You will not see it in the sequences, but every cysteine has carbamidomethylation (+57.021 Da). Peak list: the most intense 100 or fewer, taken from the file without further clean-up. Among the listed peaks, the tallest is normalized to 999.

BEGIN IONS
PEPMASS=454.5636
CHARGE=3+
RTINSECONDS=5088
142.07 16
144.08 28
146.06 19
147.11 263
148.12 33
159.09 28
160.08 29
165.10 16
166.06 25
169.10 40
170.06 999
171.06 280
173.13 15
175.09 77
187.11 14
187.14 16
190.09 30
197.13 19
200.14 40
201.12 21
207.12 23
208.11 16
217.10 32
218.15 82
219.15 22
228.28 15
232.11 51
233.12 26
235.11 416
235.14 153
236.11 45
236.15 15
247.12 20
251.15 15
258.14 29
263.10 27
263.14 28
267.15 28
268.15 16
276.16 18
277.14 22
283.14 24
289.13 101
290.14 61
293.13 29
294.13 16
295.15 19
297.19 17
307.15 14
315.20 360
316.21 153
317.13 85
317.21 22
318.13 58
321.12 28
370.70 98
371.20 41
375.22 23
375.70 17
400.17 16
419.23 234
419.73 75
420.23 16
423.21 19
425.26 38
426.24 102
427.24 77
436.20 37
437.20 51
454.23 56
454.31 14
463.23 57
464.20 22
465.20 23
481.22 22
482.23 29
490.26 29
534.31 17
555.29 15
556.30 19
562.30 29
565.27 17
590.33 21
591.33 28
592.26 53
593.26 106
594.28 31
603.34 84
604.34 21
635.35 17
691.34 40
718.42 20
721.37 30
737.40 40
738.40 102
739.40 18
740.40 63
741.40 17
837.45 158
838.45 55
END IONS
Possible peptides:
1. DFYVPHLDVEK (99%)
Modified residues: none; Molecular formula: C64H92N14O19; Cleavages seen: 8 of 10; Source protein: RNA helicase (A0A8R2RAI6); Precursor neutral mass: 1360.669 Da
Fragment matches:
147.11	y1
276.16	y2
375.22	y3
490.26	y4
603.34	y5
740.40	y6
370.70	y6++
837.45	y7
419.23	y7++
263.10	b2
258.14	y2-H2O
235.11	a2
463.23	PHLD internal
562.30	PHLDV internal
691.34	PHLDVE internal
148.12	y1 isotope
236.11	a2 isotope
371.20	y6++ isotope
419.73	y7++ isotope
420.23	y7++ 2nd isotope
604.34	y5 isotope
741.40	y6 isotope
838.45	y7 isotope

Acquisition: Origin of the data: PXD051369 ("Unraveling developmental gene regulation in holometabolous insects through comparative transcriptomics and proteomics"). The sample material stems from Bombyx mori. Experimental condition: material: whole animal; time: pupa, day 3 post-pupation; stage: pupa. Cleaved with trypsin. Peptides were fragmented with HCD and the spectra were recorded on Orbitrap Exploris 480.